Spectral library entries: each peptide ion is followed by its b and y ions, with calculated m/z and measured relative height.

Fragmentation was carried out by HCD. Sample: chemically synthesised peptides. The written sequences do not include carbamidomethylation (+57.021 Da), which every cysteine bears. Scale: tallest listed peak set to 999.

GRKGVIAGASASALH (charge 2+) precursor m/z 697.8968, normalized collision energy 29
156.077	999	y1
214.130	23	b2
269.161	201	y2
340.198	45	y3
342.225	12	b3
405.751	13	b9^2+
427.230	40	y4
449.267	17	b10^2+
484.785	28	b11^2+
498.315	18	b5
528.301	48	b12^2+
563.820	121	b13^2+
585.299	28	y6
591.336	11	y13^2+
611.399	33	b6
620.362	119	b14^2+
656.336	7	y7
682.436	28	b7
713.358	21	y8
739.457	15	b8
784.395	22	y9
810.494	39	b9
968.564	45	b11
1053.569	10	y12
1055.596	39	b12
1126.633	185	b13
1181.664	20	y13
1239.717	574	b14

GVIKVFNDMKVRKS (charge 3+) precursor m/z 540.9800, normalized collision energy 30
106.050	87	y1
157.097	155	b2
234.145	31	y2
245.161	8	y4^2+
270.181	84	b3
309.208	111	y5^2+
322.710	25	b6^2+
374.729	999	y6^2+
390.246	76	y3
398.276	31	b4
432.242	44	y7^2+
437.245	15	b8^2+
497.345	124	b5
562.798	373	y9^2+
612.332	917	y10^2+
616.347	12	b11^2+
617.409	297	y5
644.413	48	b6
676.379	960	y11^2+
732.921	542	y12^2+
748.450	77	y6
758.445	24	b13^2+
758.456	24	b7
863.477	46	y7
873.483	246	b8
977.520	46	y8
1004.523	32	b9
1124.588	42	y9
1223.656	21	y10

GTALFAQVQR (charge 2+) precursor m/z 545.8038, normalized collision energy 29
159.076	45	b2
175.119	119	y1
230.114	178	b3
303.178	68	y2
343.198	100	b4
374.709	75	y6^2+
402.246	103	y3
431.251	41	y7^2+
466.769	4	y8^2+
490.266	26	b5
530.305	222	y4
561.303	7	b6
601.342	745	y5
748.410	999	y6
788.430	6	b8
861.494	179	y7
932.531	93	y8

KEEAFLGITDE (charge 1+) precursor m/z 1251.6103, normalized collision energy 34
148.060	36	y1
258.145	257	b2
263.087	59	y2
364.135	172	y3
387.187	268	b3
458.225	309	b4
534.241	89	y5
605.293	713	b5
647.325	240	y6
718.377	999	b6
775.398	652	b7
794.393	74	y7
865.430	25	y8
888.483	855	b8
989.530	175	b9
1104.557	233	b10

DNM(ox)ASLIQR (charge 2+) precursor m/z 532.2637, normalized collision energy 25
175.119	182	y1
230.077	262	b2
303.178	402	y2
344.211	3	y6^2+
377.113	534	b3
416.262	434	y3
417.729	577	y7^2+
448.150	169	b4
474.750	113	y8^2+
529.346	369	y4
535.182	60	b5
616.378	999	y5
648.266	40	b6
687.415	953	y6
761.350	42	b7
834.450	261	y7
889.408	12	b8

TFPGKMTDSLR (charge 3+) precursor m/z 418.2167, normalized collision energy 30
175.119	999	y1
249.123	197	b2
288.203	66	y2
375.235	348	y3
382.194	129	b7^2+
425.726	236	y7^2+
454.237	167	y8^2+
490.262	176	y4
502.763	790	y9^2+
591.310	491	y5
662.333	53	b6
722.350	727	y6
850.445	118	y7
907.467	410	y8

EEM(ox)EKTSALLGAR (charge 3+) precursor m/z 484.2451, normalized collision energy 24
175.119	45	y1
208.634	164	y4^2+
246.156	37	y2
259.092	31	b2
265.176	100	y5^2+
300.695	14	y6^2+
303.178	999	y3
344.211	5	y7^2+
382.660	3	b6^2+
394.735	4	y8^2+
406.128	12	b3
416.262	973	y4
426.176	6	b7^2+
458.782	34	y9^2+
461.695	35	b8^2+
518.237	30	b9^2+
523.304	39	y10^2+
529.346	299	y5
535.170	7	b4
574.779	5	b10^2+
596.821	186	y11^2+
600.383	103	y6
661.343	33	y12^2+
663.265	7	b5
687.415	43	y7
764.313	8	b6
788.462	18	y8
851.345	10	b7
922.382	67	b8
1035.466	44	b9

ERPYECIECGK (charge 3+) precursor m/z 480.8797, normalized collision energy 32
147.113	120	y1
204.134	336	y2
286.151	224	b2
303.649	31	y5^2+
338.158	96	b5^2+
364.165	751	y3
383.204	37	b3
383.665	51	y6^2+
418.174	59	b6^2+
474.716	5	b7^2+
493.208	999	y4
546.267	451	b4
606.292	615	y5
675.310	664	b5
766.322	335	y6
835.340	268	b6
895.365	29	y7
948.424	10	b7
1058.428	6	y8
1077.467	10	b8